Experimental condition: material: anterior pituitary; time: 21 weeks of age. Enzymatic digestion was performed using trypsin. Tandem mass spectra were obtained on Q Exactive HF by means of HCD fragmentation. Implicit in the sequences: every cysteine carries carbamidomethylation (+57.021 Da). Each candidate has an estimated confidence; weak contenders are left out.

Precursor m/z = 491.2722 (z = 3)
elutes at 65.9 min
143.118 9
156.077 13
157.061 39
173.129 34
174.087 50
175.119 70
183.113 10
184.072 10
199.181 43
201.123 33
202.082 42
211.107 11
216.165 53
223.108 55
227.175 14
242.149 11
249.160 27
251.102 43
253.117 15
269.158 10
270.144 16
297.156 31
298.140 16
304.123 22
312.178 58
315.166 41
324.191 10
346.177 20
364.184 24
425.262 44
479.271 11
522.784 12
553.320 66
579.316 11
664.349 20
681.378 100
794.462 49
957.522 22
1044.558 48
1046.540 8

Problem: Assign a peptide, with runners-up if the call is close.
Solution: NSLISYIQQIHR
Estimated confidence: confident

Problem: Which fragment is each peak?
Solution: 175.119 -> y1; 312.178 -> y2; 425.262 -> y3; 553.320 -> y4; 681.378 -> y5; 794.462 -> y6; 957.522 -> y7; 479.271 -> y7++; 1044.558 -> y8; 522.784 -> y8++; 202.082 -> b2; 315.166 -> b3; 664.349 -> y5-NH3; 184.072 -> b2-H2O; 297.156 -> b3-H2O; 298.140 -> b3-NH3; 174.087 -> a2; 173.129 -> int(SL-CO); 183.113 -> int(SL-H2O); 199.181 -> int(LI-CO); 201.123 -> int(SL); 223.108 -> int(SY-CO); 227.175 -> int(LI); 242.149 -> int(IQ); 251.102 -> int(SY); 346.177 -> int(ISY-H2O); 364.184 -> int(ISY)

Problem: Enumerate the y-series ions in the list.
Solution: y1, y2, y3, y4, y5, y6, y7 and y8.

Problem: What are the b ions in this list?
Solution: b2 and b3.

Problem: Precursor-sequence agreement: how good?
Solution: Calc. m/z 491.2720, error +0.3 ppm.

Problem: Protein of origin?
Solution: Carboxypeptidase E (CPE, P04836), residues 362 to 373.